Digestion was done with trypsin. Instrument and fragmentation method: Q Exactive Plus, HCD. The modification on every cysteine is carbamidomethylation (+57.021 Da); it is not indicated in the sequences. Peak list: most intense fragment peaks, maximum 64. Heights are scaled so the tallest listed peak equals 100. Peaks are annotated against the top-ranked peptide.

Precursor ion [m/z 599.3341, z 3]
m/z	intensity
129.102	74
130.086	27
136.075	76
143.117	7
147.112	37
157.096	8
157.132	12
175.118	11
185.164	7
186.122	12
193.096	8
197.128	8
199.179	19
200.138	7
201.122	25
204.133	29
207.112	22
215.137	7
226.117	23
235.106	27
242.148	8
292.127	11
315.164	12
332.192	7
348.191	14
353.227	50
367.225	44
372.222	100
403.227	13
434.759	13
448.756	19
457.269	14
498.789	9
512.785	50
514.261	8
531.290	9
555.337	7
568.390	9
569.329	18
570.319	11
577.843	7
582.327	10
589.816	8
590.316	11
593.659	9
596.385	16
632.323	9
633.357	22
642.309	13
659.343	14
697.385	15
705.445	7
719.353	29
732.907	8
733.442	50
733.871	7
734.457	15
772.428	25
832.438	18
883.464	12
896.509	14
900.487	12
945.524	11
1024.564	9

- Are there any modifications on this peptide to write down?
  No, nothing to report.

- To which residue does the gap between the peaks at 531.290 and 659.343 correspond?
  A gap of 128.053 fits glutamine (Q), residue mass 128.059.

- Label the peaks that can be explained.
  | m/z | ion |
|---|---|
| 129.102 | a2 |
| 130.086 | y1-NH3 |
| 136.075 | Y immonium |
| 147.112 | y1 |
| 157.096 | b2 |
| 186.122 | y2-H2O |
| 204.133 | y2 |
| 242.148 | QI internal |
| 292.127 | YQ internal |
| 315.164 | y3-NH3 |
| 332.192 | y3 |
| 367.225 | b7²⁺ |
| 403.227 | y4 |
| 448.756 | b8²⁺ |
| 512.785 | b9²⁺ |
| 514.261 | y5-NH3 |
| 531.290 | y5 |
| 568.390 | a6 |
| 569.329 | b10²⁺ |
| 593.659 | precursor-NH3³⁺ |
| 596.385 | b6 |
| 633.357 | b11²⁺ |
| 659.343 | y6 |
| 697.385 | b12²⁺ |
| 705.445 | a7 |
| 732.907 | b13²⁺ |
| 733.442 | b7 |
| 772.428 | y7 |
| 883.464 | y8-NH3 |
| 896.509 | b8 |
| 900.487 | y8 |
| 1024.564 | b9 |

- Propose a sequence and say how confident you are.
  GVLRGLHYQIQQAQGK (very strong)